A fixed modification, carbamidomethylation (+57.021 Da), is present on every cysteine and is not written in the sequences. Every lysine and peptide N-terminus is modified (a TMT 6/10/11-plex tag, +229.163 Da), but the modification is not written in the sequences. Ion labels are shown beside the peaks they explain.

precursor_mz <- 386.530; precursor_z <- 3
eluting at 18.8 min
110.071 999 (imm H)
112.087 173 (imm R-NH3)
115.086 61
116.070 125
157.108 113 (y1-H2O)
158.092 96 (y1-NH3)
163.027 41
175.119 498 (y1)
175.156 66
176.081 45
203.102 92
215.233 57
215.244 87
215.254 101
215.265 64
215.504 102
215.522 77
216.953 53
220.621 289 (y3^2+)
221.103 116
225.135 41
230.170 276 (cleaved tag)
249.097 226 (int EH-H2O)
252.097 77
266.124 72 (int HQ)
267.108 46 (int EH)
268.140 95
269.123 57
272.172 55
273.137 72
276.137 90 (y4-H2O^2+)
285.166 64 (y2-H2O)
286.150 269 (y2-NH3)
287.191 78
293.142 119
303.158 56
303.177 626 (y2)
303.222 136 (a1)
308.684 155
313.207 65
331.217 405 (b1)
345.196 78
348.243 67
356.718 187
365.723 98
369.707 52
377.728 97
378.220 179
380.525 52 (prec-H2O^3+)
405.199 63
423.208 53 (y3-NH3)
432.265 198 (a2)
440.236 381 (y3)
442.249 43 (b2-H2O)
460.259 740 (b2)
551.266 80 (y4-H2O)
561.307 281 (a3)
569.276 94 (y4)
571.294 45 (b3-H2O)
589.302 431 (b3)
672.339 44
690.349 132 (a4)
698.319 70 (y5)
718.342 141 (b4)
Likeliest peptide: TEEEHQR - 0.99
Modified residues: only the fixed ones | Molecular formula: C44[13C]4H77N14[15N]O18 | Theoretical neutral mass: 1156.5676 Da | Matched intensity: 72% | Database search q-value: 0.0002 | Observed mass: 1156.568 Da | Stretches of unproven order: none

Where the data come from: Proteolysis: trypsin.